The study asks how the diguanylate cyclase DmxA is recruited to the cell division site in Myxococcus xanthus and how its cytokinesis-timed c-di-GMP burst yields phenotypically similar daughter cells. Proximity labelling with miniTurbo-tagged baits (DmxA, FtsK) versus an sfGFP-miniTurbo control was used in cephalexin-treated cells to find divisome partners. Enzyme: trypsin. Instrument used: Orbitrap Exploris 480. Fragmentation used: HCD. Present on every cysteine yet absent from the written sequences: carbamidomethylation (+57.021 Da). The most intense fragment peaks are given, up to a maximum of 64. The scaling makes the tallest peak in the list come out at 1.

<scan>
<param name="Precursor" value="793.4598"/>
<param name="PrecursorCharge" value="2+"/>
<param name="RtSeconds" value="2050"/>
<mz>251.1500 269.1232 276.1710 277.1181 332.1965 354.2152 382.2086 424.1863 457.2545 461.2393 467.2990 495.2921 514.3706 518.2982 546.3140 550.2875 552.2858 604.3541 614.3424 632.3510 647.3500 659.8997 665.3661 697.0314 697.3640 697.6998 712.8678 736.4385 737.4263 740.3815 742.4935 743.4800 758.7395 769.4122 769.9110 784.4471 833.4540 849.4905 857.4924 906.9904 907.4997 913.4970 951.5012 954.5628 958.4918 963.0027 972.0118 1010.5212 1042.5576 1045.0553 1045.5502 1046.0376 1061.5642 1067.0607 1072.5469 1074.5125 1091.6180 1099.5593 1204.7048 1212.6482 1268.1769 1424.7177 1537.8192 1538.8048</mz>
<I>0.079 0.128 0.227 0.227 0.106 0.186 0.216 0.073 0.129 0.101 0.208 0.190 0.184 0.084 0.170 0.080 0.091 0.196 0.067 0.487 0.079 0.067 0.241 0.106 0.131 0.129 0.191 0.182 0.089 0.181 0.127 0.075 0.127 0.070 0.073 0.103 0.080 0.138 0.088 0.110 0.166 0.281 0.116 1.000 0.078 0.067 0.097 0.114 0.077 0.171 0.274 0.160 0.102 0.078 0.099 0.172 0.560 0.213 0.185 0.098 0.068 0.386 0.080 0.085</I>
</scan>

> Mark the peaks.
y4	514.37
y8	954.56
y9 +H	1091.62
y9^2	546.31
y10 +L	1204.70
y13^2 +PGL	736.44
b4	269.12
b5 +L	382.21
b6 +L	495.29
b7 +H	632.35
b11	1072.55
b7-H2O	614.34
a5	354.22
a6	467.30
a7	604.35
parent-H2O^2	784.45

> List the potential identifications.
{"GGPGLLHPDLDLILR": "high"}

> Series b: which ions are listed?
b4, b5, b6, b7 and b11.

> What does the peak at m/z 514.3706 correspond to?
m/z 514.3706: y4, the last 4 residues (LILR), charge 1+.